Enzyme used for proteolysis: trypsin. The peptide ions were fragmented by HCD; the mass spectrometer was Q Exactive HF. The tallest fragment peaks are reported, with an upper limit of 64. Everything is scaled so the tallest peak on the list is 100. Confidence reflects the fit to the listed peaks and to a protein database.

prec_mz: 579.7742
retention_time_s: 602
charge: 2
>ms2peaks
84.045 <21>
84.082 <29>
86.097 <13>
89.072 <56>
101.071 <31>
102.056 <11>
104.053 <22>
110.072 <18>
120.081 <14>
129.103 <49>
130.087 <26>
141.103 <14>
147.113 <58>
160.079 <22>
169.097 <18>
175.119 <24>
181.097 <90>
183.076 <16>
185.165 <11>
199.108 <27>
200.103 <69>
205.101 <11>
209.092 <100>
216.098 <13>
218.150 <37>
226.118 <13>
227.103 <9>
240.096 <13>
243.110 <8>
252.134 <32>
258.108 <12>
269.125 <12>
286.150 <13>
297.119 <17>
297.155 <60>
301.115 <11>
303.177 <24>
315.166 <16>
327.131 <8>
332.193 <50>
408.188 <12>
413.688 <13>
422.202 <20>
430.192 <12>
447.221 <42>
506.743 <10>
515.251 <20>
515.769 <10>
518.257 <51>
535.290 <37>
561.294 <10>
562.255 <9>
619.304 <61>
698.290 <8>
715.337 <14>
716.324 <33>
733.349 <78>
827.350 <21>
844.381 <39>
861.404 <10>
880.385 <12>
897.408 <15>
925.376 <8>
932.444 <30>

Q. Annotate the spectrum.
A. 209.09 is b2-H2O; 733.35 is y7; 200.10 is int(AQ); 619.30 is y6; 297.16 is int(PAQ); 147.11 is y1; 518.26 is y5; 332.19 is y3; 129.10 is y1-H2O; 447.22 is y4; 844.38 is y8-NH3; 218.15 is y2; 716.32 is y7-NH3; 101.07 is Imm-Q; 932.44 is y9; 84.08 is Imm-K-NH3; 199.11 is a2; 130.09 is y1-NH3; 84.05 is Imm-E-H2O; 827.35 is b8; 422.20 is y8-H2O^2; 515.25 is y10^2; 169.10 is int(PA); 315.17 is y3-NH3; 141.10 is int(PA-CO); 715.34 is y7-H2O; 216.10 is int(NT); 430.19 is y4-NH3; 408.19 is b4-H2O; 102.06 is a1; 301.12 is int(ADN); 861.40 is y8; 506.74 is y10-NH3^2; 227.10 is b2; 243.11 is int(QN)

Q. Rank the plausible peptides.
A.
- EPAQNTADNAK (confidence 0.99)

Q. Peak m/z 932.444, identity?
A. m/z: 932.444 | Ion: y9 | Description: the last 9 residues (AQNTADNAK), charge 1+

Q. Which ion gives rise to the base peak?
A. The signal at m/z 209.092 corresponds to b2-H2O, namely the first 2 residues (EP), charge 1+ after loss of water.

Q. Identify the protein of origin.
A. Plant Late Embryo Abundant (LEA) related (lea-1, H2FLL1, Caenorhabditis elegans), residues 229 to 239.

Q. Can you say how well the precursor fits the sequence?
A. Compared with the calculated m/z (579.7729), the error amounts to +2.2 ppm.